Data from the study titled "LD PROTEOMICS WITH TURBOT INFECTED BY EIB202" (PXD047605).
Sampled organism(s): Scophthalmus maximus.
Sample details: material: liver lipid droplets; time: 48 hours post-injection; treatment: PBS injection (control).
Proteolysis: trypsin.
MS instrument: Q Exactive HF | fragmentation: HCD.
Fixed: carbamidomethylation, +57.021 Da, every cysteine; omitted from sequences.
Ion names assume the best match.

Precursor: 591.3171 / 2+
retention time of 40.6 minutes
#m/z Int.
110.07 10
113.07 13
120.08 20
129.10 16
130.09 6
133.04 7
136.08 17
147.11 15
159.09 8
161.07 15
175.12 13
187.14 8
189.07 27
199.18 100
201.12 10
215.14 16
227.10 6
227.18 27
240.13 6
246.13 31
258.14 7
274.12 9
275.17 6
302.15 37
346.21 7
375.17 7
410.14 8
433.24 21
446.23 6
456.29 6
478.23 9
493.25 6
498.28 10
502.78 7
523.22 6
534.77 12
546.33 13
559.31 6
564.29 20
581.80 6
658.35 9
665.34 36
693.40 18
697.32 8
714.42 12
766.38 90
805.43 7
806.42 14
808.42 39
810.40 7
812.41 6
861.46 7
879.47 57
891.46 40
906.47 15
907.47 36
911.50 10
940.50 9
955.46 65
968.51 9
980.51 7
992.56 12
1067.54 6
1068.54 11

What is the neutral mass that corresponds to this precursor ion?
M = (m/z − 1.00728) × 2 = 1180.620 Da.

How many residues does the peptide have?
Length: 10 residues.

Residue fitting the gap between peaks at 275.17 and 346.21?
The gap amounts to 71.04; the matching residue is alanine (A) at residue mass 71.04.

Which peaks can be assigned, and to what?
120.08 → Imm-F
129.10 → y1-H2O
130.09 → y1-NH3
147.11 → y1
199.18 → a2
227.18 → b2
258.14 → y2-NH3
275.17 → y2
346.21 → y3
410.14 → M[Oxidation]DF internal
433.24 → y4
446.23 → y8-CH4SO 2+
478.23 → y8 2+
502.78 → y9-CH4SO 2+
523.22 → IM[Oxidation]DF internal
534.77 → y9 2+
546.33 → y5
693.40 → y6
808.42 → y7
879.47 → a8
891.46 → y8-CH4SO
907.47 → b8
955.46 → y8
1068.54 → y9

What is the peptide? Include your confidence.
1) LIM[Oxidation]DFLSAQK (very high, 99%)